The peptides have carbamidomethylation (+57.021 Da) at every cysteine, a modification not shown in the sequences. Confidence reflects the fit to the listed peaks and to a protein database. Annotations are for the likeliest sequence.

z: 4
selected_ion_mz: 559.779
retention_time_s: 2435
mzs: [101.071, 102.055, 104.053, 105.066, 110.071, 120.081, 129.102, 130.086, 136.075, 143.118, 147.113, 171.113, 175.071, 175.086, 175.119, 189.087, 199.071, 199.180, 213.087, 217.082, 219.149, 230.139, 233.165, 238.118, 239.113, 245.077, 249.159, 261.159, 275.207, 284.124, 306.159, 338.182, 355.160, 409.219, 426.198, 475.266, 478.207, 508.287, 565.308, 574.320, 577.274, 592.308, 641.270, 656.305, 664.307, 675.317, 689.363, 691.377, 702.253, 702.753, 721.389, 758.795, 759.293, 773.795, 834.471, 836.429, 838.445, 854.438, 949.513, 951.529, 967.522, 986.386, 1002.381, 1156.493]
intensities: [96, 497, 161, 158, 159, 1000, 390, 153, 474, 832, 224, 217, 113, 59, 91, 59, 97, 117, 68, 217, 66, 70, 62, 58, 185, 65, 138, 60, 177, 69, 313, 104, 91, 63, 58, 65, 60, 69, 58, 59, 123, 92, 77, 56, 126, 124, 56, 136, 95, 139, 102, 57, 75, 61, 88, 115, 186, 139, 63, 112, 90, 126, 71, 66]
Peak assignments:
y1 +K: 147.113
y2 +K: 275.207
y6: 854.438
y7 +I: 967.522
b2 +AV: 171.113
b4 +TH: 409.219
b5 +V: 508.287
b6 +G: 565.308
b11: 1156.493
y1-H2O: 129.102
y1-NH3: 130.086
y3-H2O: 475.266
y5-H2O: 689.363
y6-H2O: 836.429
y7-H2O: 949.513
a2: 143.118
int(VTH): 338.182
immonium E: 102.055
immonium M: 104.053
immonium H: 110.071
immonium F: 120.081
Rank 1: AVTHVGMDESEIIFVDW(+31.99)KK
Probability correct: 0.85
Next best: none of these, 0.15
Chemical formula: C100H154N24O32S | Theoretical neutral mass: 2235.0882 Da | Explained intensity: 50% | Cleavages seen: 9 of 18 | Order taken from the database: A1-V2, T3-H4, M7-E11, F14-W17

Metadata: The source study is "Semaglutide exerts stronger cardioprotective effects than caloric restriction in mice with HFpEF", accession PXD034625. Taxonomy: Mus musculus. Aged female mice were fed a high-fat diet with angiotensin II infusion to model HFpEF, then treated with semaglutide, vehicle or pair feeding, and compared with chow controls. Left ventricle and plasma proteomes were measured. Conditions of this sample: material: blood plasma. The proteins had been digested by trypsin. Peptides were fragmented with HCD.